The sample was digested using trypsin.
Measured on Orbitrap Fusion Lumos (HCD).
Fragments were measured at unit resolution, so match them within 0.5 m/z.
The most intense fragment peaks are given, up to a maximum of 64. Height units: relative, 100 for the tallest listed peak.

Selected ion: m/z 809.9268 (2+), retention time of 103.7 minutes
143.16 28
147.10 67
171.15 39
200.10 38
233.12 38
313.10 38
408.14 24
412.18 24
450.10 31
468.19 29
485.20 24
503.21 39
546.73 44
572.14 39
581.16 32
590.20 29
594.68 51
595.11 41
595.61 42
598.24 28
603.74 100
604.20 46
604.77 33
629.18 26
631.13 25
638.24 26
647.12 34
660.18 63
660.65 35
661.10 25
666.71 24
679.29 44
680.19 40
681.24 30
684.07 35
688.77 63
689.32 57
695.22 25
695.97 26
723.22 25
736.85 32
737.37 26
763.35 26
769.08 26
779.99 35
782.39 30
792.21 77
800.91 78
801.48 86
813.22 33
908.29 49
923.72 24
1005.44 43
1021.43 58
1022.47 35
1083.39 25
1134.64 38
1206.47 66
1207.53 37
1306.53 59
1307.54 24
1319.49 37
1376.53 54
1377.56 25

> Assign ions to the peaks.
147.10 -> y1, 695.22 -> y6, 908.29 -> y8, 1021.43 -> y9, 1134.64 -> y10, 1306.53 -> y12, 200.10 -> b2, 313.10 -> b3, 485.20 -> b5, 598.24 -> b6, 468.19 -> b5-NH3, 800.91 -> p-H2O++, 1022.47 -> y9 13C, 1307.54 -> y12 13C

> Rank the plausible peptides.
QAITALLNVQSGM(+15.99)EK, probability 98%

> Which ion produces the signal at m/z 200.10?
mz=200.10; ion=b2; description=the first 2 residues (QA), charge 1+

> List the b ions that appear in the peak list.
b2, b3, b5 and b6.